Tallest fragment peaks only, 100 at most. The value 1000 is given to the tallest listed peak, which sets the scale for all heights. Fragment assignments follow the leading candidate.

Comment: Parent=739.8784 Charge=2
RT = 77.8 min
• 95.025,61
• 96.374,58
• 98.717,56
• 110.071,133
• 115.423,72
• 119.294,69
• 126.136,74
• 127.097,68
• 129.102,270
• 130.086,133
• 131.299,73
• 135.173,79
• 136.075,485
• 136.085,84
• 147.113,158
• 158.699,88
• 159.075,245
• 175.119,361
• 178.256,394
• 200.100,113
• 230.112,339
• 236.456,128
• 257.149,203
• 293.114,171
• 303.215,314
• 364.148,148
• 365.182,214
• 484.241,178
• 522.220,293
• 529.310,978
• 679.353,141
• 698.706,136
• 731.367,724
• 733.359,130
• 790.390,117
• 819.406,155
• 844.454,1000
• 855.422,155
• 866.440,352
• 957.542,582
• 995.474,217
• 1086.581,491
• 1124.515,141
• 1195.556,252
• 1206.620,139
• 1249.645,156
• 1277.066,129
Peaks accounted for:
175.119,y1+
303.215,y2+
529.310,y4+
731.367,y6+
844.454,y7+
957.542,y8+
1086.581,y9+
1249.645,y10+
159.075,b2+
230.112,b3+
522.220,b5+
293.114,YE internal
364.148,AYE internal
136.075,immonium Y
Best hit: SAAYEILSDPEKR (confident, 99%)
Formula: C64H103N17O23
Calculated monoisotopic mass: 1477.7413 Da
Precursor mass error: +0.7 ppm
Explained intensity: 57%
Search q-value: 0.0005
Order not shown by the fragments: S1-A2, S8-D9, P10-E11

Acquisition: Experimental condition: organism: Saccharomyces cerevisiae. enzyme=trypsin. Which fragmentation method? HCD.